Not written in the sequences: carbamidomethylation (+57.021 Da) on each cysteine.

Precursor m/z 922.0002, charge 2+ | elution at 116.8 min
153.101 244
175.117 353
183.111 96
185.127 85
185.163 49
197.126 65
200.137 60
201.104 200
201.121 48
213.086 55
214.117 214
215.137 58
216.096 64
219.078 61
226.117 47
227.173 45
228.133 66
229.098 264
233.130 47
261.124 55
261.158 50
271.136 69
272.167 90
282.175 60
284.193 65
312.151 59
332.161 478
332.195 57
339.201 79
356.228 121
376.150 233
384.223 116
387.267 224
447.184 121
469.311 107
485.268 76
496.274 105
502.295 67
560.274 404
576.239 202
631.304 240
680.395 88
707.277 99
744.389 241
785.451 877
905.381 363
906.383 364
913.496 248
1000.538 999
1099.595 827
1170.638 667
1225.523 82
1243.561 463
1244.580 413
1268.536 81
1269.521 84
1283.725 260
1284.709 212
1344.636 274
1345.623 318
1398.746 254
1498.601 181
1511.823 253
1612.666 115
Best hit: IAM(+15.99)LDLAVSQPSVDVLR, 0.99
Chemical formula: C80H139N21O26S | Theoretical neutral mass: 1841.9921 Da | Error: -3.4 ppm | Bonds covered: 12 of 16 | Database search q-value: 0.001
Assigned peaks: 1000.538: y9; 785.451: y7; 1099.595: y10; 1170.638: y11; 332.161: b3; 560.274: b5; 175.117: y1; 1283.725: y12; 1398.746: y13; 1511.823: y14; 913.496: y8; 744.389: b7; 376.150: internal M(+15.99)LD; 387.267: y3; 447.184: internal AM(+15.99)LD; 496.274: b5-CH4SO; 680.395: b7-CH4SO; 185.127: b2; 485.268: y4-NH3; 502.295: y4; 284.193: internal LAV; 216.096: internal SQ; 219.078: internal AM(+15.99); 261.124: internal M(+15.99)L; 233.130: internal M(+15.99)L-CO; 226.117: internal QP

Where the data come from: Proteins were cut into peptides with trypsin. These spectra were measured on Q Exactive.